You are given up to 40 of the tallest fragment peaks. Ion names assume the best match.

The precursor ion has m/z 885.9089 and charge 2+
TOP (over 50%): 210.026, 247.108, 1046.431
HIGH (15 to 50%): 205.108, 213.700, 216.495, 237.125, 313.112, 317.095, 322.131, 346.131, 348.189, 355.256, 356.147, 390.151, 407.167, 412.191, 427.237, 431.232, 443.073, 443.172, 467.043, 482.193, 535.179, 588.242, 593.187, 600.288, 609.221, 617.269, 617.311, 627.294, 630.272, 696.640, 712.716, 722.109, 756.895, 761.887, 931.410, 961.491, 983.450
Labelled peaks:
mz,ion
247.108,b2-H2O
1046.431,y9
237.125,a2
931.410,y8
412.191,b3
Peptide matches: {"YTFVTIDGTM(ox)C(cam)FATK": "60%"}

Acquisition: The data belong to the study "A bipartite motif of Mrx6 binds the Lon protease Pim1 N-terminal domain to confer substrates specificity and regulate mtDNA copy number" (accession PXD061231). The specimen is from Saccharomyces cerevisiae. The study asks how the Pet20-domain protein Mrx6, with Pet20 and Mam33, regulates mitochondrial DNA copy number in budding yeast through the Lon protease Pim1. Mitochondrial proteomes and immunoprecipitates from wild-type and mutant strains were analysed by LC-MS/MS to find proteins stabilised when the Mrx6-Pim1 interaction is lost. Conditions of this sample: material: mitochondria. The peptides result from digestion with trypsin. Which instrument? impact II. Peaks come from MaxQuant's processed lists, in which most multiply charged fragments are given as 1+.